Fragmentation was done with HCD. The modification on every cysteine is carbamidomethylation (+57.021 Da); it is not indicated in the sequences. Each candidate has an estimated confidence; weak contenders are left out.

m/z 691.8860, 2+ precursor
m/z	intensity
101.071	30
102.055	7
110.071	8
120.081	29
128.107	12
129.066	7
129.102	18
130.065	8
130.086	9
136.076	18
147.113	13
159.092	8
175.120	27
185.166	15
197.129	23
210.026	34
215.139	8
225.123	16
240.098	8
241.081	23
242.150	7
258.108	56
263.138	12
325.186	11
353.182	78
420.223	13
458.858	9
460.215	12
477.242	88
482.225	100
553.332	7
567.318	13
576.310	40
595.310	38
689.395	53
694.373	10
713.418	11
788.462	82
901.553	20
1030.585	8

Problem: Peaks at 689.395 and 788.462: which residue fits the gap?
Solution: They sit 99.067 apart, and that matches valine (V) (residue mass 99.068).

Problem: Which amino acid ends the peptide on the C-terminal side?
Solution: That is arginine (R).

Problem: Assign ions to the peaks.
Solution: {"482.23": "b4", "477.24": "y5", "788.46": "y8", "353.18": "b3", "258.11": "internal QE", "689.40": "y7", "576.31": "y6", "595.31": "b5", "101.07": "Imm-Q", "175.12": "y1", "197.13": "a2", "901.55": "y9", "225.12": "b2", "420.22": "y4", "567.32": "a5", "460.22": "y5-NH3", "325.19": "a3", "694.37": "b6", "1030.59": "y10", "240.10": "internal QE-H2O", "102.06": "Imm-E", "242.15": "internal IQ"}

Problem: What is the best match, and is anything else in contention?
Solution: (pyro)-QIQEIVLVGGSTR (confidence 99%)

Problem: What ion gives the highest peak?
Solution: m/z 482.225, ion b4, the first 4 residues (QIQE), charge 1+.